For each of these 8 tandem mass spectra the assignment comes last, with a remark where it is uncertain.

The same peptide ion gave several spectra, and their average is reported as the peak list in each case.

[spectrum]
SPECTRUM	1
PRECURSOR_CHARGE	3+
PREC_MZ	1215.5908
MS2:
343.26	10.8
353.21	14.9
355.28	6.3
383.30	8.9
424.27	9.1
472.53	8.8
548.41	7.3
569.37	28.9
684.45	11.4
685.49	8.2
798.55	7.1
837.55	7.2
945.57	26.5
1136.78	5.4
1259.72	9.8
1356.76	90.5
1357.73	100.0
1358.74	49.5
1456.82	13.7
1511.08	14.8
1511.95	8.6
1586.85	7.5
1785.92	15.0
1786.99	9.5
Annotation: 684.45 [y5] | 424.27 [y6++ +Y] | 1259.72 [y10] | 1356.76 [y11 +P] | 383.30 [y3-NH3]
Rank 1: GVPADSVVIDFGEQM(ox)LSVSIEVPGEEPYHFQPR (confidence 0.60)

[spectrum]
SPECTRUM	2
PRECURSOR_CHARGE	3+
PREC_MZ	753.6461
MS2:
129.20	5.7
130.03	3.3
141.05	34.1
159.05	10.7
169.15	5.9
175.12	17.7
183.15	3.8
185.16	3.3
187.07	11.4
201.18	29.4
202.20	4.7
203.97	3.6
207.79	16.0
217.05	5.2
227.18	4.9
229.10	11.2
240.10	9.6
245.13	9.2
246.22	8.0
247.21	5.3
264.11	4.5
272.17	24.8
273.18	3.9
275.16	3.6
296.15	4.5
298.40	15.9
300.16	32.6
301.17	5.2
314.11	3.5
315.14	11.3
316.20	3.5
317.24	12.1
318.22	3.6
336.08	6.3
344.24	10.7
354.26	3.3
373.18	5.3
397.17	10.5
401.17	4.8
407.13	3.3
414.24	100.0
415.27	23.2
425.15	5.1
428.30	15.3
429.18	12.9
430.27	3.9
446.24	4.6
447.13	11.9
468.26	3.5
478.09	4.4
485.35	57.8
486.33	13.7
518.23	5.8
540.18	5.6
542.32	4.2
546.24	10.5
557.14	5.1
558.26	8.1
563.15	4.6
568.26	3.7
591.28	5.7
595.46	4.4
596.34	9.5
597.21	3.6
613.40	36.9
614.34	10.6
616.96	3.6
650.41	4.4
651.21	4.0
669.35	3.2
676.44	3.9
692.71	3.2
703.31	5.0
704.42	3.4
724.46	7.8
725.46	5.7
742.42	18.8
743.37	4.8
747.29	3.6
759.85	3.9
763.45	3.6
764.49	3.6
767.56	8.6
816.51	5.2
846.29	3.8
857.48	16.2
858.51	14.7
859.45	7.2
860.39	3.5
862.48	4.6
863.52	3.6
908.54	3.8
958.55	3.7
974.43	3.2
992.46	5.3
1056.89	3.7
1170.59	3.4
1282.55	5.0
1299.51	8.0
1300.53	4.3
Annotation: 175.12 [y1 +R] | 246.22 [y2 +A] | 317.24 [y3 +A] | 414.24 [y4 +P] | 207.79 [y4++] | 485.35 [y5 +A] | 613.40 [y6 +Q] | 742.42 [y7 +E] | 857.48 [y8 +D] | 300.16 [b2 +IW] | 428.30 [b3 +Q] | 591.28 [b4 +Y] | 763.45 [b6 +GD] | 862.48 [b7 +V] | 229.10 [y2-NH3] | 397.17 [y4-NH3] | 468.26 [y5-NH3] | 596.34 [y6-NH3] | 724.46 [y7-H2O] | 1170.59 [y11-H3PO4] | 1299.51 [y12-H3PO4] | 650.41 [y12-H3PO4++] | 974.43 [b8-NH3] | 958.55 [b17-H3PO4++] | 272.17 [a2] | 159.05 [imm. W] | 415.27 [y4 M+1] | 486.33 [y5 M+1] | 597.21 [y6-NH3 M+1] | 614.34 [y6 M+1] | 743.37 [y7 M+1] | 1300.53 [y12-H3PO4 M+1]
Rank 1: IWQYGDVES(ph)DEDEQAPAAR (confidence 0.99)

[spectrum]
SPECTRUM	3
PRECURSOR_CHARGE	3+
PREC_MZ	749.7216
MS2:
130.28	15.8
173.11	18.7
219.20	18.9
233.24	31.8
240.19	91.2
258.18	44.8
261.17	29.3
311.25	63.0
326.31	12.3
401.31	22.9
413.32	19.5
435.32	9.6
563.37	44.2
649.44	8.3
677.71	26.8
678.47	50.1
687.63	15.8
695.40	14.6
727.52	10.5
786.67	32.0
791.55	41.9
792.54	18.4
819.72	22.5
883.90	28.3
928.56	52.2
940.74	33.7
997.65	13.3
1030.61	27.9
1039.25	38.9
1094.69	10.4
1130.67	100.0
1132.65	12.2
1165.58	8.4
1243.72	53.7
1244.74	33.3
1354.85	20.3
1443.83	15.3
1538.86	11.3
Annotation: 563.37 [y5] | 678.47 [y6 +D] | 791.55 [y7 +L] | 928.56 [y8 +H] | 1130.67 [y10 +TT] | 1243.72 [y11 +L] | 786.67 [y14++ +EAQ] | 1039.25 [y19++] | 258.18 [b3 +GLS] | 1354.85 [y12-NH3] | 240.19 [b3-H2O] | 311.25 [b4-H2O] | 792.54 [y7 M+1] | 1244.74 [y11 M+1]
Rank 1: GLSAFLSEAQLTTHLDSIESK (confidence 0.90)

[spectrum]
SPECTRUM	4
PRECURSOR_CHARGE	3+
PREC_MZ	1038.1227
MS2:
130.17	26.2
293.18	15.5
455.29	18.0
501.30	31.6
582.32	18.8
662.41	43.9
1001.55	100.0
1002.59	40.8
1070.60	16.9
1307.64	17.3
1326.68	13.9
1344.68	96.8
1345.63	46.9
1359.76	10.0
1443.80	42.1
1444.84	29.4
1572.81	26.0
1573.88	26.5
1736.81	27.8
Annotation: 662.41 [y6] | 1001.55 [y9 +TTH] | 1344.68 [y12 +DEV] | 1443.80 [y13 +V] | 1572.81 [y14 +E] | 501.30 [b6] | 130.17 [y1-NH3] | 1326.68 [y12-H2O] | 582.32 [b7-H2O] | 1359.76 [b14-H2O] | 1002.59 [y9 M+1] | 1345.63 [y12 M+1] | 1444.84 [y13 M+1] | 1573.88 [y14 M+1]
Rank 1: IGDGSAVQESSSC(cam)VYEVDEVTTHDDVGEK (confidence 0.60)

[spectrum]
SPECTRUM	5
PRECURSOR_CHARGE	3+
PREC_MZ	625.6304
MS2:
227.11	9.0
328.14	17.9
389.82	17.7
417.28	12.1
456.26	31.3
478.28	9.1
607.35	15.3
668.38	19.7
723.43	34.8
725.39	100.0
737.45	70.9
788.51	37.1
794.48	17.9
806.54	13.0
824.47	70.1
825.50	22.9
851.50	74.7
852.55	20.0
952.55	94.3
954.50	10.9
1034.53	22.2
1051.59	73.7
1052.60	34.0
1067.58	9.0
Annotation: 737.45 [y6] | 1051.59 [y9 +ENA] | 456.26 [b4] | 668.38 [b6 +PD] | 725.39 [b7 +G] | 824.47 [b8 +V] | 1067.58 [b10 +EN] | 607.35 [y5-NH3] | 1034.53 [y9-NH3] | 806.54 [b8-H2O] | 1052.60 [y9 M+1]
Rank 1: KPDDPDGVENALNYAEK (confidence 0.90)

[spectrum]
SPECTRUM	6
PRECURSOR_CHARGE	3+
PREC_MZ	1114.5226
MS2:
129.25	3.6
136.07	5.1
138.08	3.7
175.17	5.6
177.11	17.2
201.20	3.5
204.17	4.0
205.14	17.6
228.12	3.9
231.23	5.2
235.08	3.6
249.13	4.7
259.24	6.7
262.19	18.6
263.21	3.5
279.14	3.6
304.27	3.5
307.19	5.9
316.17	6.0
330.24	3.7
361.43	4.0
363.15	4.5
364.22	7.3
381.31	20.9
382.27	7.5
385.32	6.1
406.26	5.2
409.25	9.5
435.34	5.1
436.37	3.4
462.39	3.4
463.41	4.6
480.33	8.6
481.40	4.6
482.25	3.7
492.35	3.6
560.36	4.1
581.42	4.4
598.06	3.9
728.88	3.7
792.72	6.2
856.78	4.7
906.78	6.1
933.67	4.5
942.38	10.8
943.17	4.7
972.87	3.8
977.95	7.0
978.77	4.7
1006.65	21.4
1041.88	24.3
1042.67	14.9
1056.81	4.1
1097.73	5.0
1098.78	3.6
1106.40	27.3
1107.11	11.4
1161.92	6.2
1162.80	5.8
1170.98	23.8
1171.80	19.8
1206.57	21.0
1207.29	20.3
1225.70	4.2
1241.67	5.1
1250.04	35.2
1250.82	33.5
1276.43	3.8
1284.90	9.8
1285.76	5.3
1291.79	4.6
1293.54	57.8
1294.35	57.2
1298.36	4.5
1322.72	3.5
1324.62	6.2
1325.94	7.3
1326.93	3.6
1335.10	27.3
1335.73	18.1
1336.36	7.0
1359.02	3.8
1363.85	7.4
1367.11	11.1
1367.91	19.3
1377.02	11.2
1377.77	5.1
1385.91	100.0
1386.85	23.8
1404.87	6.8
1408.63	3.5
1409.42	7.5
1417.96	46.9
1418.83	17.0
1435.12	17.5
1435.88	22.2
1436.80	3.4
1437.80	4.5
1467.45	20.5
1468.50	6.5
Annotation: 175.17 [y1 +R] | 385.32 [y3 +PL] | 942.38 [y16++] | 977.95 [y17++ +A] | 1006.65 [y18++ +G] | 1041.88 [y19++ +A] | 1106.40 [y20++ +E] | 1170.98 [y21++ +E] | 1206.57 [y22++ +A] | 1250.04 [y23++ +S] | 1293.54 [y24++ +S] | 1367.11 [y25++ +M(ox)] | 1417.96 [y26++ +T] | 1467.45 [y27++ +V] | 205.14 [b2 +GF] | 262.19 [b3 +G] | 409.25 [b4 +F] | 1284.90 [y24-H2O++] | 177.11 [a2] | 480.33 [a5] | 136.07 [imm. Y]
Rank 1: GFGFVTM(ox)SSAEEAGAAVEQFN(deam)GYTFQGRPLR (confidence 0.65); or GFGFVTM(ox)SSAEEAGAAVEQFNGYTFQ(deam)GRPLR (confidence 0.25); or GFGFVTM(ox)SSAEEAGAAVEQ(deam)FNGYTFQGRPLR (confidence 0.05)

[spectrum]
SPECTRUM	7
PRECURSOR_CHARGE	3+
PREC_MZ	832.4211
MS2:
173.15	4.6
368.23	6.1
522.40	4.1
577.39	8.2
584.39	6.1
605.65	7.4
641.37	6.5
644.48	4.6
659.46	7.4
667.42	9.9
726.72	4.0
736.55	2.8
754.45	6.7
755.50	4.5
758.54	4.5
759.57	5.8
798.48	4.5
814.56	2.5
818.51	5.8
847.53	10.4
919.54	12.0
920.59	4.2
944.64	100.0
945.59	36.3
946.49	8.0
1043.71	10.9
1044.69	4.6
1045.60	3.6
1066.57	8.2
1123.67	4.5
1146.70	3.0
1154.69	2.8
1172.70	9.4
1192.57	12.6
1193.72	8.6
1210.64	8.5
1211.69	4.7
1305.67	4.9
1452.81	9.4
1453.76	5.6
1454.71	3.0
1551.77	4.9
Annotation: 577.39 [y5] | 847.53 [y8 +AQA] | 944.64 [y9 +P] | 1043.71 [y10 +V] | 522.40 [y10++] | 1172.70 [y11 +E] | 659.46 [b6] | 919.54 [b8 +IF] | 1066.57 [b9 +M(ox)] | 1123.67 [b10 +G] | 1210.64 [b11 +S] | 1452.81 [b13 +LE] | 1551.77 [b14 +V] | 758.54 [y7-H2O] | 1154.69 [y11-H2O] | 641.37 [b6-H2O] | 1192.57 [b11-H2O] | 1305.67 [b12-H2O] | 920.59 [b8 M+1] | 945.59 [y9 M+1] | 1044.69 [y10 M+1] | 1193.72 [b11-H2O M+1] | 1211.69 [b11 M+1] | 1453.76 [b13 M+1]
Rank 1: FSLSHSIFM(ox)GSLEVPAQASETIK (confidence 0.90)

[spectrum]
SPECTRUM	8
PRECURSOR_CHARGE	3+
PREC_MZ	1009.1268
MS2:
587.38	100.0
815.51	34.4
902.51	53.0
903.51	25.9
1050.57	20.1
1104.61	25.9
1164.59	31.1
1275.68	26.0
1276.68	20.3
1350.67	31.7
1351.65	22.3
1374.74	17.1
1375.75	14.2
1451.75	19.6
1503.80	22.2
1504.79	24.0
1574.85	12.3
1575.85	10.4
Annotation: 587.38 [y5] | 815.51 [y7 +VE] | 902.51 [y8 +S] | 1164.59 [y10 +DF] | 1350.67 [y12 +GE] | 1451.75 [y13 +T] | 1104.61 [b9] | 1275.68 [b11 +GN] | 1374.74 [b12 +V] | 1503.80 [b13 +E] | 1574.85 [b14 +A] | 1504.79 [y14-H2O] | 903.51 [y8 M+1] | 1276.68 [b11 M+1] | 1351.65 [y12 M+1] | 1375.75 [b12 M+1] | 1575.85 [b14 M+1]
Rank 1: IRGLDQEYEGNVEATGEDFSVEPADER (confidence 0.90)

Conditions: The specimen is from Zea mays. MS/MS fragmentation: HCD. Fragments were measured at unit resolution, so match them within 0.5 m/z.